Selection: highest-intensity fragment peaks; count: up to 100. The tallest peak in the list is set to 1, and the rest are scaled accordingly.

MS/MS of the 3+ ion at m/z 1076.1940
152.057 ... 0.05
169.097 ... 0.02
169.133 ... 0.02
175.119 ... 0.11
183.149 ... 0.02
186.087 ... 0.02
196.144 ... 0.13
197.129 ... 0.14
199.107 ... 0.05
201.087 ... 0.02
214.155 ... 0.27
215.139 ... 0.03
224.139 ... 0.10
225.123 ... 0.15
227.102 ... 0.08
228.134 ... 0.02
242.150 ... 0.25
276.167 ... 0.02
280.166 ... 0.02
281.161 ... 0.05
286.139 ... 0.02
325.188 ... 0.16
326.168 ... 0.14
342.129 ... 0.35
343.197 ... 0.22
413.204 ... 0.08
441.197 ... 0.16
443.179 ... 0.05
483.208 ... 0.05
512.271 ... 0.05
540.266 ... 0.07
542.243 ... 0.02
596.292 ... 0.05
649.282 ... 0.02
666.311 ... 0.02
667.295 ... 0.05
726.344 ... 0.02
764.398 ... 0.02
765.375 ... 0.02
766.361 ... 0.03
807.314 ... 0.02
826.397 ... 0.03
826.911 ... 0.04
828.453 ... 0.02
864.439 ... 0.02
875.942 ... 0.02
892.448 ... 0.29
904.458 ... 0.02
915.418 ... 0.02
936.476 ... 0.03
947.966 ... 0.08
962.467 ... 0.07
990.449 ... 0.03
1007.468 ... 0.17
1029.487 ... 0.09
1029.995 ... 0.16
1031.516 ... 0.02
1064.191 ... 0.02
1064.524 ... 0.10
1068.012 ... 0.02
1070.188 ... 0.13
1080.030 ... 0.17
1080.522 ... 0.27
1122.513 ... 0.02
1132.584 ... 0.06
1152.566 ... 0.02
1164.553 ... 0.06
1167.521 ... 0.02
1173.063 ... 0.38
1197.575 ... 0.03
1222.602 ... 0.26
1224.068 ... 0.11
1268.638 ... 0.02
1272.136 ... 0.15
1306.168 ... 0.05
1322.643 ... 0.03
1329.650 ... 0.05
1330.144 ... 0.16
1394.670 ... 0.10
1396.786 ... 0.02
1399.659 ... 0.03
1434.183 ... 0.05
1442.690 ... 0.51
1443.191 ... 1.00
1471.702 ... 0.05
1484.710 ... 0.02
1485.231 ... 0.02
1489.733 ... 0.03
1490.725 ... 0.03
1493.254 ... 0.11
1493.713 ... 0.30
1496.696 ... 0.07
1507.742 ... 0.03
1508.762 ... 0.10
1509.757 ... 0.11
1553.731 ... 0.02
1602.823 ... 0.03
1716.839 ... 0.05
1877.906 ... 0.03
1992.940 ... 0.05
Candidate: QLTPEDVVWTYSGVRPLYDDGASSATAATR
Estimated probability: 99%
Formula: C141H216N38O49
Mass error: +0.7 ppm
Bonds covered: 18 of 29
Organism: Ruegeria pomeroyi
Measured neutral mass: 3225.560 Da
Explained peaks: [(175.119, "y1"), (197.129, "int(LT-H2O)"), (199.107, "int(TP)"), (214.155, "a2"), (215.139, "int(LT)"), (224.139, "b2-H2O"), (225.123, "b2-NH3"), (227.102, "int(PE)"), (242.150, "b2"), (276.167, "y2"), (325.188, "b3-H2O"), (326.168, "b3-NH3"), (342.129, "int(PED)"), (343.197, "b3"), (441.197, "int(PEDV)"), (443.179, "int(TPED)"), (540.266, "int(PEDVV)"), (666.311, "b6-H2O"), (667.295, "b6-NH3"), (726.344, "int(PEDVVW)"), (764.398, "y8"), (765.375, "b7-H2O"), (766.361, "b7-NH3"), (826.397, "y16++"), (864.439, "b8-H2O"), (875.942, "y17++"), (892.448, "y10"), (904.458, "y18++"), (947.966, "y19++"), (990.449, "y11-NH3"), (1007.468, "y11"), (1029.487, "y20++"), (1029.995, "y20++ iso1"), (1070.188, "prec-H2O+++"), (1080.030, "y21++"), (1080.522, "y21++ iso1"), (1122.513, "y12"), (1152.566, "b10-NH3"), (1164.553, "y22-NH3++"), (1173.063, "y22++"), (1222.602, "y23++"), (1272.136, "y24++"), (1329.650, "y25++"), (1330.144, "y25++ iso1"), (1434.183, "y27-NH3++"), (1442.690, "y27++"), (1443.191, "y27++ iso1"), (1484.710, "y28-NH3++"), (1877.906, "y19-NH3")]

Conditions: Species in the dataset: Alteromonas macleodii and Ruegeria pomeroyi DSS-3. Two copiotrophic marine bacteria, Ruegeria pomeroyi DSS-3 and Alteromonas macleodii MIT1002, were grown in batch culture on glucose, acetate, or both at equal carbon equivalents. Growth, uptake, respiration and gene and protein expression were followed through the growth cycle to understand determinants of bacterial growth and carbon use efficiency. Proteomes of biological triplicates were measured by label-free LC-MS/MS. Sample conditions: strain: DSS-3; material: cells; medium: glucose + acetate. Proteolytic enzyme: trypsin. Mass spectrometer used: Orbitrap Fusion.